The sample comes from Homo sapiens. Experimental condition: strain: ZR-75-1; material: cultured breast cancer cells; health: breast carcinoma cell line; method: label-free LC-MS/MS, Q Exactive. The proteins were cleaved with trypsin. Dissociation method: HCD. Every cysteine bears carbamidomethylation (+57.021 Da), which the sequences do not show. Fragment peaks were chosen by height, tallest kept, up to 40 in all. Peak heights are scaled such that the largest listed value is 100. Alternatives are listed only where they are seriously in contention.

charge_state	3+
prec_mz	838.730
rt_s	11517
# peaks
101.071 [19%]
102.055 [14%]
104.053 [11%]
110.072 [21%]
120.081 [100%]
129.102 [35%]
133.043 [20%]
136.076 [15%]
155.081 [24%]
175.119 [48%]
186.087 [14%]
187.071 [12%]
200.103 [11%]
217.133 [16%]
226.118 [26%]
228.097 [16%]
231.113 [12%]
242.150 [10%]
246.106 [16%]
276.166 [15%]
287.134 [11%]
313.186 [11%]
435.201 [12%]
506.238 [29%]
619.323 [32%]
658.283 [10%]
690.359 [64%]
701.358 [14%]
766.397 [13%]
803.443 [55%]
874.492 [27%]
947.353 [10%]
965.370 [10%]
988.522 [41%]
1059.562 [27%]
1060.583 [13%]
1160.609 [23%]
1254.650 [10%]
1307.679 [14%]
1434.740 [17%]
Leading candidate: EGMTKEECLQFTANALALAMER selected as M+1 - tentative, 60%; or EGMTKEECLQ(+0.98)FTANALALAMER - doubtful, 30%
The extra dalton could be deamidation or an isotope peak.
Taxon: Homo sapiens
Measured neutral mass: 2513.168 Da (M+1 peak)
Marked peaks, taking the likeliest candidate: y1 175.119; y3 435.201; y4 506.238; y5 619.323; y6 690.359; y7 803.443; y9 988.522; y10 1059.562; y11 1160.609; y12 1307.679; b2 187.071; b8 965.370; y2-NH3 287.134; y14-NH3++ 766.397; b6-H2O 658.283; b8-H2O 947.353; a1 102.055; int. AN 186.087; int. LQ 242.150; Imm-Q 101.071; Imm-M 104.053; Imm-F 120.081; Imm-C(cam) 133.043